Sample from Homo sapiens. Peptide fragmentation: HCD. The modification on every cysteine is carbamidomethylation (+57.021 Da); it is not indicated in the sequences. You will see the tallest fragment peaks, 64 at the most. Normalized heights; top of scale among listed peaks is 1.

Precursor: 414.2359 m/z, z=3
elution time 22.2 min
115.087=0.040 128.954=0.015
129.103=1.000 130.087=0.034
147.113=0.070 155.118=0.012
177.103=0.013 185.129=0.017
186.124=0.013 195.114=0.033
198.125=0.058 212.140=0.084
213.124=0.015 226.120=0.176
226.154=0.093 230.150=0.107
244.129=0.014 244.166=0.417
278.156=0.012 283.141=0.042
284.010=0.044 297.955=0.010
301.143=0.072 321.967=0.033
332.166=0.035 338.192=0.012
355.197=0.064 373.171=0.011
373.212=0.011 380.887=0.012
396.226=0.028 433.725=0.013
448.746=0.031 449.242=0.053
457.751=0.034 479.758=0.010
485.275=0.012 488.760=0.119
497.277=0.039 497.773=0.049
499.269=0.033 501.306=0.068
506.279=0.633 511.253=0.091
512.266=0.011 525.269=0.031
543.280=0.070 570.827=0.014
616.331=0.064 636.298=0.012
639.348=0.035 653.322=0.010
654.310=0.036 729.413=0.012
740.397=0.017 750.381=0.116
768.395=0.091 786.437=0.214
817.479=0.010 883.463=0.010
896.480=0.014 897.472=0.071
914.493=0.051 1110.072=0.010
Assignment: TKPQGLDKEPK - near certain, 99%
Calculated mass: 1239.6823 Da
Intensity explained: 80%
Bond coverage: 9 of 10
From protein: Ankyrin repeat and MYND domain-containing protein 2 (ANKMY2, Q8IV38)
Species: Homo sapiens
Fragment assignments: 147.113 -> y1, 244.166 -> y2, 373.212 -> y3, 501.306 -> y4, 616.331 -> y5, 729.413 -> y6, 786.437 -> y7, 914.493 -> y8, 457.751 -> y8++, 506.279 -> y9++, 230.150 -> b2, 740.397 -> b7, 499.269 -> b9++, 129.103 -> y1-H2O, 130.087 -> y1-NH3, 226.154 -> y2-H2O, 355.197 -> y3-H2O, 896.480 -> y8-H2O, 897.472 -> y8-NH3, 448.746 -> y8-H2O++, 449.242 -> y8-NH3++, 497.277 -> y9-H2O++, 497.773 -> y9-NH3++, 212.140 -> b2-H2O, 213.124 -> b2-NH3, 198.125 -> internal-PQ-CO, 226.120 -> internal-PQ, 244.129 -> internal-DK, 283.141 -> internal-PQG, 373.171 -> internal-DKE, 396.226 -> internal-PQGL, 511.253 -> internal-PQGLD, 639.348 -> internal-PQGLDK